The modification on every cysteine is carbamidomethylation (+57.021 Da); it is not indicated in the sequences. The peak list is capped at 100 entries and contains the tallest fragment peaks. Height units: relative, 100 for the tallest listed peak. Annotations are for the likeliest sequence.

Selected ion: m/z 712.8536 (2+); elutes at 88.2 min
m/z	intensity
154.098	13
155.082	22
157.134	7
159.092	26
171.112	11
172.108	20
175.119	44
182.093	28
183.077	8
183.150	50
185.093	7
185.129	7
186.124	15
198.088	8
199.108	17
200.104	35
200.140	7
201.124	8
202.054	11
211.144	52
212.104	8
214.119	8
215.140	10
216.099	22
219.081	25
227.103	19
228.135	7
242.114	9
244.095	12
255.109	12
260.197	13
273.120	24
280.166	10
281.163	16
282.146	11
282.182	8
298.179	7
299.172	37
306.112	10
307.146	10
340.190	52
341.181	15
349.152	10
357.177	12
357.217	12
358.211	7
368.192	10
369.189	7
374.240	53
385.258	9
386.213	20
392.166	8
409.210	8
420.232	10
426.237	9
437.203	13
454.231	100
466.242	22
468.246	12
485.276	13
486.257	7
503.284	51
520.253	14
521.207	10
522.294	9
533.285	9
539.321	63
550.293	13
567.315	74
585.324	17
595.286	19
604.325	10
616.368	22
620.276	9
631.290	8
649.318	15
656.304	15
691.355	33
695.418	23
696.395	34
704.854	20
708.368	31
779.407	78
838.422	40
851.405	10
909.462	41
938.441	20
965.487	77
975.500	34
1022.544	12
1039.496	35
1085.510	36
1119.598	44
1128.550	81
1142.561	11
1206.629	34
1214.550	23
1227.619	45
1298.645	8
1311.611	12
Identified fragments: 175.119 y1 +R; 386.213 y3 +PN; 533.285 y4 +F; 604.325 y5 +A; 691.355 y6 +S; 838.422 y7 +F; 909.462 y8 +A; 1022.544 y9 +L; 1119.598 y10 +P; 1206.629 y11 +S; 219.081 b2 +AM(ox); 306.112 b3 +S; 1039.496 b10; 369.189 y3-17; 155.082 b2-64; 242.114 b3-64; 975.500 b10-64
Best candidate: AM(ox)SPLAFSAFPNR - 99%
Molecular formula: C64H97N17O18S
Calculated monoisotopic mass: 1423.6918 Da
Mass error: +0.6 ppm
Intensity explained: 19%
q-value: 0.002
Precursor neutral mass: 1423.693 Da
Peptide ends: one end was not made by the enzyme
Order not fixed by the main ion series: A1-M2, P11-N12

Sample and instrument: Taxonomy: Bombyx mori. The sample: material: whole animal; time: pupa, day 3 post-pupation; stage: pupa. Enzymatic digestion was performed using trypsin. Spectra from Orbitrap Exploris 480, fragmentation method HCD.